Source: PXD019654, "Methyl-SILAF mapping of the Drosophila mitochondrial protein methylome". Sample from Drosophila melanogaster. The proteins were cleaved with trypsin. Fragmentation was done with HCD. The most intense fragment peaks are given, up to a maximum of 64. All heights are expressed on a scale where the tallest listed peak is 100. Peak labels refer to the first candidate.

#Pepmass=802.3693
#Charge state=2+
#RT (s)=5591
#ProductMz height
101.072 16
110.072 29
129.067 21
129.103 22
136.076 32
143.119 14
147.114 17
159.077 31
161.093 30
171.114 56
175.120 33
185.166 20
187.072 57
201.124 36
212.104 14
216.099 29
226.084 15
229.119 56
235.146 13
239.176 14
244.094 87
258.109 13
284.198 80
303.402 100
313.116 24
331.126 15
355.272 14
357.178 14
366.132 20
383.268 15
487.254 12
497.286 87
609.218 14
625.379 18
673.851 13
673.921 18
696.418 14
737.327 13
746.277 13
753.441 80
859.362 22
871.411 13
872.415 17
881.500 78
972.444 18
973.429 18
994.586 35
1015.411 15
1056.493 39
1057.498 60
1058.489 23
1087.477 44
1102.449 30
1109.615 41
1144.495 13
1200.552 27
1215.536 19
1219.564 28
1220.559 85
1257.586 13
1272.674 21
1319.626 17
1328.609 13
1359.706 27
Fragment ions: 229.119 b2, 1087.477 b9, 201.124 a2, 136.076 Imm-Y, 161.093 y2, 110.072 Imm-H, 1200.552 b10, 973.429 b8, 1328.609 b12, 1257.586 b11, 258.109 y3-H2O
Peptide: IDLSYDHENLGADAA
Confidence in the match: 0.90
PTMs: none
Share of listed intensity explained: 16%
Cleavages seen: 7 of 14
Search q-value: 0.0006
Neutral mass: 1602.724 Da
Specificity: one end was not made by the enzyme